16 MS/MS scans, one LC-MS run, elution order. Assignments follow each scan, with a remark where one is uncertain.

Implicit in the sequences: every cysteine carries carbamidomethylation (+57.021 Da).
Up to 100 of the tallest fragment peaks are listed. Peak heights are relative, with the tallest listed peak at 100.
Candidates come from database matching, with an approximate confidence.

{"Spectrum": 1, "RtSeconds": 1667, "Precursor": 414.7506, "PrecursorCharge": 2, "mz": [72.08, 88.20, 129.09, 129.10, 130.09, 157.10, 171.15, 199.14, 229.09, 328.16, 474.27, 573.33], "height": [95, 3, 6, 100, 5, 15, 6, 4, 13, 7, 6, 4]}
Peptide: GVVVNNVK [90%]
Elemental formula: C36H65N11O11
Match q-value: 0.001
Precursor neutral mass: 827.487 Da
Marked peaks: 129.10 a2+ | 72.08 immonium V | 157.10 b2+ | 229.09 internal NN | 328.16 internal VNN | 474.27 y4+ | 171.15 internal VV-CO | 130.09 y1-NH3+ | 573.33 y5+ | 199.14 internal VV

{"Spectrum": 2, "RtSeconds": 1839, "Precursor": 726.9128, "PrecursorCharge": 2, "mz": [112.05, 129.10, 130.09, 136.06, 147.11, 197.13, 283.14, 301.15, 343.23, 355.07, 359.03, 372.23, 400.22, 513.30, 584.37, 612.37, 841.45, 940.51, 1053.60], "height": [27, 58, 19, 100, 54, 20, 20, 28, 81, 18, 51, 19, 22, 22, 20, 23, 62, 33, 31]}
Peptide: KGDVIVGANQQPVK [90%]
Elemental formula: C63H109N19O20
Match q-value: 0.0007
Protein: peptidase Do (degP, A0AAW9U8Q6)
Protein's organism: Klebsiella pneumoniae
Precursor neutral mass: 1451.811 Da
Marked peaks: 343.23 y3+ | 841.45 y8+ | 129.10 y1-H2O+ | 147.11 y1+ | 940.51 y9+ | 1053.60 y10+ | 301.15 b3+ | 612.37 b6+ | 513.30 b5+ | 400.22 b4+ | 584.37 a6+ | 283.14 b3-H2O+ | 197.13 internal PV | 130.09 y1-NH3+

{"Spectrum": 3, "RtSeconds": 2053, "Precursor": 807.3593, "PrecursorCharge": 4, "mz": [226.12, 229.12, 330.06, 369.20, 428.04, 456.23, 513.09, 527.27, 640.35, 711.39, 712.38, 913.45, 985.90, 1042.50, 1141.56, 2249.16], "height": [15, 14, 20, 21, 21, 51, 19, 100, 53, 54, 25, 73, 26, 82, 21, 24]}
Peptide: EALNTDSM[Oxidation]HYHGSNQGNGGVVESDAIASHGR [90%]
Elemental formula: C130H200N44O51S
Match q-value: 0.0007
Protein: 1,4-alpha-glucan branching enzyme GlgB (glgB, A6TF51)
Protein's organism: Klebsiella pneumoniae
Precursor neutral mass: 3225.408 Da
Marked peaks: 527.27 y5+ | 1042.50 y10+ | 913.45 y9+ | 711.39 y7+ | 640.35 y6+ | 456.23 y4+ | 1141.56 y11+ | 369.20 y3+ | 229.12 internal VE

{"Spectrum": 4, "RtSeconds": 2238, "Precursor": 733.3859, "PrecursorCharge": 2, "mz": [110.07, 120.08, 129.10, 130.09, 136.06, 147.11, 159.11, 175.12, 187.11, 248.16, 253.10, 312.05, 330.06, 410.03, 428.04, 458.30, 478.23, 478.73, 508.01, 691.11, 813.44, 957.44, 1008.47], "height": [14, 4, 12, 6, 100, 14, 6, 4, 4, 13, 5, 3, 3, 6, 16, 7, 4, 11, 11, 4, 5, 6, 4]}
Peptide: SVIDHTGPSNPLTK [90%]
Elemental formula: C63H104N18O22
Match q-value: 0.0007
Precursor neutral mass: 1464.757 Da
Marked peaks: 110.07 immonium H | 147.11 y1+ | 248.16 y2+ | 129.10 y1-H2O+ | 458.30 y4+ | 130.09 y1-NH3+ | 159.11 a2+ | 813.44 y8+ | 187.11 b2+ | 1008.47 b10+

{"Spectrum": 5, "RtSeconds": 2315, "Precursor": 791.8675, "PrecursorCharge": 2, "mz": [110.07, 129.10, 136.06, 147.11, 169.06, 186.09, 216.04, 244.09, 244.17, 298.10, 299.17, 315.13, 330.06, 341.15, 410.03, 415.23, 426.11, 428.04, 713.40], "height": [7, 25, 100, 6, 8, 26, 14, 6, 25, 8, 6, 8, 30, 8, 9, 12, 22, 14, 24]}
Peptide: ANEAY[Phospho]LQGQLGNPK [90%]
Elemental formula: C65H104N19O25P
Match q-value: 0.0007
Precursor neutral mass: 1581.720 Da
Marked peaks: 186.09 b2+ | 129.10 y1-H2O+ | 244.17 y2+ | 713.40 y7+ | 216.04 immonium Y(ph) | 415.23 y4+ | 315.13 b3+ | 298.10 b3-NH3+ | 169.06 b2-NH3+ | 299.17 internal LQG | 147.11 y1+

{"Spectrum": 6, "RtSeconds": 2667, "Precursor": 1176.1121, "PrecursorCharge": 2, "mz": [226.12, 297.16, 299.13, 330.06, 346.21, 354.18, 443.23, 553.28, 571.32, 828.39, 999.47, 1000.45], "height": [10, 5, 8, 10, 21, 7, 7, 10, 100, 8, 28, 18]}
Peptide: SQTVHFQGNPVSVQGTIPQAGAK [60%]
Precursor neutral mass: 2350.210 Da
Marked peaks: 571.32 y6+ | 999.47 b9+ | 346.21 y4+ | 226.12 internal PQ | 553.28 b5+ | 828.39 b7+ | 299.13 b3-H2O+ | 354.18 internal PQAG | 297.16 internal PQA

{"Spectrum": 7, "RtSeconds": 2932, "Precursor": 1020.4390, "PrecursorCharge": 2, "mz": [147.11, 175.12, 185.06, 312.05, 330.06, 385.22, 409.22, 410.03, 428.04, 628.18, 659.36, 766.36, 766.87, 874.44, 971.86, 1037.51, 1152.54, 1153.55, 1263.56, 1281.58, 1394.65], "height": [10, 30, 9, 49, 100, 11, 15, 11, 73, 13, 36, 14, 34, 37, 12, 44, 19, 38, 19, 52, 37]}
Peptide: GGGDDDEIEDYSQHLAYR [90%]
Elemental formula: C85H122N24O35
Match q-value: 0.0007
Precursor neutral mass: 2038.863 Da
Marked peaks: 1281.58 y10+ | 1037.51 y8+ | 1394.65 y11+ | 874.44 y7+ | 659.36 y5+ | 175.12 y1+ | 1263.56 y10-H2O+ | 1152.54 y9+ | 409.22 y3+ | 628.18 b7-H2O+

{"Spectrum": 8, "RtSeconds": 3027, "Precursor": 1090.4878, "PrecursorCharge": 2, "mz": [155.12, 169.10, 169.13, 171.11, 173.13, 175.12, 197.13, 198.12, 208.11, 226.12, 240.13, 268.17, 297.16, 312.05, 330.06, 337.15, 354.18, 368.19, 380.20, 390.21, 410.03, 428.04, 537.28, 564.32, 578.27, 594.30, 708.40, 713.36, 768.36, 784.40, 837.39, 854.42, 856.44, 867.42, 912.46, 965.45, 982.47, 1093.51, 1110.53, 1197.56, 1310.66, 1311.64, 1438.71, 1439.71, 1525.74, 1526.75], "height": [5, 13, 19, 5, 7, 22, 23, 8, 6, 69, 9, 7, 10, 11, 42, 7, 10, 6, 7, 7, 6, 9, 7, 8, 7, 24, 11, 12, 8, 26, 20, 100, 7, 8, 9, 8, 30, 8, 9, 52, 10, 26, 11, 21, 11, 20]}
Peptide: GTVS[Phospho]TESGALSQQPYGFNTR [45%]; or GTVST[Phospho]ESGALSQQPYGFNTR [35%]; or GT[Phospho]VSTESGALSQQPYGFNTR [15%]
Localization is not certain.
Precursor neutral mass: 2178.961 Da
Marked peaks (first sequence): 854.42 y7+ | 226.12 internal QP | 1197.56 y10+ | 982.47 y8+ | 594.30 y5+ | 175.12 y1+ | 837.39 y7-NH3+ | 1438.71 y13+ | 1525.74 y14+ | 1310.66 y11+ | 354.18 internal QQP | 1110.53 y9+ | 240.13 b3-H2O+ | 1093.51 y9-NH3+ | 965.45 y8-NH3+ | 198.12 internal QP-CO | 390.21 y3+ | 537.28 y4+

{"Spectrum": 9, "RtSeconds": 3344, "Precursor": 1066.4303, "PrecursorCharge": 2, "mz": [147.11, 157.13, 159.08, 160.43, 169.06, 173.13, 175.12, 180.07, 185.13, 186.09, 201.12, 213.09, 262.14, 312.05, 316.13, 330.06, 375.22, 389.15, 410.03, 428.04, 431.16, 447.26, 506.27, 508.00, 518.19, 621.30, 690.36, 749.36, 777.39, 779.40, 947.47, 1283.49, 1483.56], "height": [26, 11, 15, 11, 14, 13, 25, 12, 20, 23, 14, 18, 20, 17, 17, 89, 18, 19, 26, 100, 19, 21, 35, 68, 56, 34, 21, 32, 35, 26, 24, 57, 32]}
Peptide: EGFDSLAESSEDEDDMLDK [90%]
Elemental formula: C86H130N20O41S
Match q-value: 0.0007
Protein: 2Fe-2S ferredoxin (fdx, A0A2X1SLU2)
Protein's organism: Klebsiella pneumoniae
Precursor neutral mass: 2130.846 Da
Marked peaks: 1283.49 y11+ | 518.19 b5-H2O+ | 506.27 y4+ | 621.30 y5+ | 1483.56 y13+ | 147.11 y1+ | 262.14 y2+ | 431.16 b4-H2O+ | 375.22 y3+ | 316.13 b3-H2O+ | 159.08 a2+ | 169.06 b2-H2O+

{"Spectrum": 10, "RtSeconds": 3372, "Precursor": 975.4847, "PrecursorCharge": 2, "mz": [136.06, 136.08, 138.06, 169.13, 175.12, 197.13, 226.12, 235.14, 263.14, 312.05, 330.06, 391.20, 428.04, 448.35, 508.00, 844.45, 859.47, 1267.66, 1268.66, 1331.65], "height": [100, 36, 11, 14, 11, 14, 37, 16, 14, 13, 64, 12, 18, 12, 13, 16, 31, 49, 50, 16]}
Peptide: YVQIDPEM[Oxidation]VSVQLEQR [90%]
Elemental formula: C84H136N22O29S
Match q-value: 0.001
Protein: Cell division topological specificity factor (minE, A6TAX5)
Protein's organism: Klebsiella pneumoniae
Precursor neutral mass: 1948.955 Da
Marked peaks: 1268.66 y11-CH4SO+ isotope | 1267.66 y11-CH4SO+ | 136.08 immonium Y | 859.47 y7+ | 1331.65 y11+ | 235.14 a2+ | 263.14 b2+ | 391.20 b3+ | 175.12 y1+

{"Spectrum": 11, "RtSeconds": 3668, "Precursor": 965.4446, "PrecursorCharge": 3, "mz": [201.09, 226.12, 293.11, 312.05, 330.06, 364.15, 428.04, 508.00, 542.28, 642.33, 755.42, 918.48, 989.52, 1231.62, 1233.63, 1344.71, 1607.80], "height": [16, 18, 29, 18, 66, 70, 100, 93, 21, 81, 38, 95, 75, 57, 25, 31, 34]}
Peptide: AAYEAFQSGM[Oxidation]SEFDINQAYLTATGHR [60%]
Precursor neutral mass: 2893.312 Da
Marked peaks: 918.48 y8+ | 642.33 y6+ | 989.52 y9+ | 364.15 internal AYE | 1231.62 y11+ | 755.42 y7+ | 1344.71 y12+ | 293.11 internal YE | 201.09 internal EA

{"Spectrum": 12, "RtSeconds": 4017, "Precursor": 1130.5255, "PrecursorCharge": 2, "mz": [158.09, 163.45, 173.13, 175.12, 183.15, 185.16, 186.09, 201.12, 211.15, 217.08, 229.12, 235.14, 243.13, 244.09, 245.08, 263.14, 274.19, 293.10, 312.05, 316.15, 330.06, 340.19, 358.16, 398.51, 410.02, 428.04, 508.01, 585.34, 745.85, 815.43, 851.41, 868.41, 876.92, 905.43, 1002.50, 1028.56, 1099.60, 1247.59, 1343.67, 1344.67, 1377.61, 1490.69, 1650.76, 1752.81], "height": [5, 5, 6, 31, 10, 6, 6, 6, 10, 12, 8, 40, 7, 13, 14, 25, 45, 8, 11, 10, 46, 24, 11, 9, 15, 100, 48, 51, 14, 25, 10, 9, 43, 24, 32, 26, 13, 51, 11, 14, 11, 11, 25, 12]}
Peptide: DELPLEQGMPEVAEGEFDVR [90%]
Elemental formula: C97H150N24O36S
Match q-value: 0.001
Precursor neutral mass: 2259.036 Da
Marked peaks: 1247.59 y11+ | 274.19 y2+ | 175.12 y1+ | 245.08 b2+ | 217.08 a2+ | 358.16 b3+ | 158.09 y1-NH3+

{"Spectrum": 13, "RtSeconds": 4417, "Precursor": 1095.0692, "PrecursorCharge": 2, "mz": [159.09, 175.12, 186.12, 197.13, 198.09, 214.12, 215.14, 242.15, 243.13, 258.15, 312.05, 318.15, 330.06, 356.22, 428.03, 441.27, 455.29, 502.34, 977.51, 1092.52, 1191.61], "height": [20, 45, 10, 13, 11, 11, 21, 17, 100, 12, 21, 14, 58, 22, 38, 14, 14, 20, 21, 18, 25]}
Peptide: IEIVVTDDIVDTCVDTIIR [90%]
Elemental formula: C94H161N23O34S
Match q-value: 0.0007
Protein: Nitrogen regulatory protein P-II (glnB, A0A378ADS1)
Protein's organism: Klebsiella pneumoniae
Precursor neutral mass: 2188.124 Da
Marked peaks: 243.13 b2+ | 175.12 y1+ | 1191.61 y10+ | 356.22 b3+ | 215.14 a2+ | 977.51 y8+ | 502.34 y4+ | 455.29 b4+ | 441.27 internal EIVV

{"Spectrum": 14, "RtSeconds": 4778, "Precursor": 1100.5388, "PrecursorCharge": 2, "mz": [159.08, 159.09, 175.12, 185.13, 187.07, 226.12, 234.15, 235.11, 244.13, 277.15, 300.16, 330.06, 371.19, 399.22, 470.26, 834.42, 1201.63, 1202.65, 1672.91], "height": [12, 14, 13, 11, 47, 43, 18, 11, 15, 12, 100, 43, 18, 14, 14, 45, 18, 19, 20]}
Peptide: DALVAYLEQFTDKLDEDSK [90%]
Elemental formula: C97H150N22O36
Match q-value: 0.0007
Precursor neutral mass: 2199.063 Da
Marked peaks: 300.16 b3+ | 187.07 b2+ | 834.42 y7+ | 234.15 y2+ | 371.19 internal LEQ | 244.13 internal DK | 470.26 b5+ | 399.22 b4+ | 277.15 internal YL | 159.08 a2+ | 185.13 internal AL | 235.11 internal AY

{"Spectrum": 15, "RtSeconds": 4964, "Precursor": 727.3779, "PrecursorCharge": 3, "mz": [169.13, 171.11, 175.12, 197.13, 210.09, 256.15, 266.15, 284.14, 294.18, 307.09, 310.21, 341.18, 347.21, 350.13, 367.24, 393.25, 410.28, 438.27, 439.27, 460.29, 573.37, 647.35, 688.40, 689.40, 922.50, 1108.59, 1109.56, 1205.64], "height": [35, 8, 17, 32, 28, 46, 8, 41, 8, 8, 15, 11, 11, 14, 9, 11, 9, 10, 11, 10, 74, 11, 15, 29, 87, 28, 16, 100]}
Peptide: GS[Phospho]TLPVLGAVPWSFDLIATR [55%]; or GST[Phospho]LPVLGAVPWSFDLIATR [35%]
Localization is not certain.
Precursor neutral mass: 2179.112 Da
Marked peaks (first sequence): 1205.64 y10+ | 922.50 y8+ | 573.37 y5+ | 256.15 internal PW-CO | 284.14 internal PW | 169.13 internal PV-CO | 197.13 internal PV | 1108.59 y9+ | 175.12 y1+ | 688.40 y6+ | 310.21 internal LPV | 350.13 internal SFD | 341.18 b4-H3PO4+ | 347.21 y3+ | 460.29 y4+ | 438.27 internal PVLGA | 367.24 internal PVLG | 171.11 internal LG

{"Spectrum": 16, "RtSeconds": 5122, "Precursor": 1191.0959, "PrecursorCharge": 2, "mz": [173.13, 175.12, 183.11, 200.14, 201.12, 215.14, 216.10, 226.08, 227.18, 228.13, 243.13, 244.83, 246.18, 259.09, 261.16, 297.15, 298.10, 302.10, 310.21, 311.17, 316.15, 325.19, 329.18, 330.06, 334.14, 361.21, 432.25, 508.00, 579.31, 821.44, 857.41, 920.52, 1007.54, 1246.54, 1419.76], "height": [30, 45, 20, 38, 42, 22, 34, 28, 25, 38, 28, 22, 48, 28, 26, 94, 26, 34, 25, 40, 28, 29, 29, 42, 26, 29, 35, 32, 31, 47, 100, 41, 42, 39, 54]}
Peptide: LADGEEFTVGQNISVELFADVK [90%]
Elemental formula: C106H165N25O37
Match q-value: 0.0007
Protein: Large ribosomal subunit protein uL3 (rplC, A6TEX2)
Protein's organism: Klebsiella pneumoniae
Precursor neutral mass: 2380.177 Da
Marked peaks: 1419.76 y13+ | 246.18 y2+ | 821.44 y7+ | 1007.54 y9+ | 920.52 y8+ | 432.25 y4+ | 302.10 internal DGE | 579.31 y5+ | 361.21 y3+ | 316.15 internal SVE | 334.14 internal FAD

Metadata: Taxon: Klebsiella pneumoniae. Experimental condition: extract: phosphopeptide enrichment. The digesting enzyme was trypsin. MS instrument: TripleTOF 5600.